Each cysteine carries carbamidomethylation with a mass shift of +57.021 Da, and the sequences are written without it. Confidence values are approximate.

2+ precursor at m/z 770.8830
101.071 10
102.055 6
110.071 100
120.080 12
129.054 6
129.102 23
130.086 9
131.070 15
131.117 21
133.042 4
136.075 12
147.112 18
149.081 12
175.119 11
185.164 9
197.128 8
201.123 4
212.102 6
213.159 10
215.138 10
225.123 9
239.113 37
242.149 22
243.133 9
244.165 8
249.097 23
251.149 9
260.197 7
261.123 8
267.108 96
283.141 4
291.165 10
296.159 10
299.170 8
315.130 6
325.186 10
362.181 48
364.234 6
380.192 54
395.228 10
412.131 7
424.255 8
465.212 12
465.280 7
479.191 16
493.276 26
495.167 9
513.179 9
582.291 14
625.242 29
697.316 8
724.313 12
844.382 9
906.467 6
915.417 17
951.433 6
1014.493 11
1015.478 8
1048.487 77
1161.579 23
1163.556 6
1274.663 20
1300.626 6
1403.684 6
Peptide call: HEILPNLVCCSAK - firm
Modified residues: only the fixed ones; Formula: C65H109N19O20S2; Matched intensity: 67%; Protein match: T-complex protein 1 subunit theta (CCT8, P50990); Taxon: Homo sapiens; Stretches of unproven order: H1-E2, N6-L7, C10-A12
Interpreted peaks: 102.055 (E immonium), 110.071 (H immonium), 129.102 (y1-H2O+), 130.086 (y1-NH3+), 133.042 (C(cam) immonium), 147.112 (y1+), 185.164 (LV-CO internal), 201.123 (y2-NH3+), 212.102 (PN internal), 213.159 (LV internal), 215.138 (EI-CO internal), 225.123 (EI-H2O internal), 239.113 (a2+), 243.133 (EI internal), 249.097 (b2-H2O+), 267.108 (b2+), 325.186 (LPN internal), 362.181 (b3-H2O+), 380.192 (b3+), 424.255 (PNLV internal), 465.212 (y4+), 465.280 (a4+), 493.276 (b4+), 625.242 (y5+), 724.313 (y6+), 951.433 (y8+), 1048.487 (y9+), 1161.579 (y10+), 1274.663 (y11+)

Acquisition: Sample from Homo sapiens. Recorded for this sample: run type: fraction series; strain: HCCLM3; material: cells; health: hepatocellular carcinoma; method: Q Exactive, data-dependent LC-MS/MS. Ion dissociation was performed by HCD.